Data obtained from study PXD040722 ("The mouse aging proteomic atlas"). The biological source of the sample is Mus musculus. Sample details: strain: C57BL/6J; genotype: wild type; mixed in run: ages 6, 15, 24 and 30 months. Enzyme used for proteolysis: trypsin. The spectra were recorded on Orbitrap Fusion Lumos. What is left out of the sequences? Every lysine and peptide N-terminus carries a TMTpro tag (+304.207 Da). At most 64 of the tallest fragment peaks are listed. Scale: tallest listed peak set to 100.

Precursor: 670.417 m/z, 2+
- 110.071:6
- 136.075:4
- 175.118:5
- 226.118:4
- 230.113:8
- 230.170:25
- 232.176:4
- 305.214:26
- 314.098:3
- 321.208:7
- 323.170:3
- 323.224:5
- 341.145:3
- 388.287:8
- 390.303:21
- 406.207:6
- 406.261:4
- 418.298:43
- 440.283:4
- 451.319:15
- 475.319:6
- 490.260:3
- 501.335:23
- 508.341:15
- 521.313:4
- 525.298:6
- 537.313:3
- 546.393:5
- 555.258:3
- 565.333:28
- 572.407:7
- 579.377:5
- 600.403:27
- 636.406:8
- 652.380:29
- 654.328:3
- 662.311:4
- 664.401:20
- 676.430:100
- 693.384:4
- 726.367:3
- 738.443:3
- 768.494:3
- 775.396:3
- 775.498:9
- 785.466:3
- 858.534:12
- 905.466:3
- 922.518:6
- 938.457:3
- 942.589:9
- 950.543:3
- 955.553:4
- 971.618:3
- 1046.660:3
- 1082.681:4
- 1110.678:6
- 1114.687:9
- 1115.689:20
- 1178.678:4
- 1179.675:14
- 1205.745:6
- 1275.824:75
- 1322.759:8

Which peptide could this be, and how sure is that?
1. LM[+15.9949]VPAGK (confidence 99%)

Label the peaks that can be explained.
m/z 451.319: y1
m/z 508.341: y2
m/z 579.377: y3
m/z 676.430: y4
m/z 775.498: y5
m/z 418.298: b1
m/z 565.333: b2
m/z 664.401: b3
m/z 858.534: y6-CH4SO
m/z 501.335: b2-CH4SO
m/z 600.403: b3-CH4SO
m/z 768.494: b5-CH4SO
m/z 390.303: a1
m/z 636.406: a3
m/z 226.118: internal-PAG
m/z 305.214: cleaved tag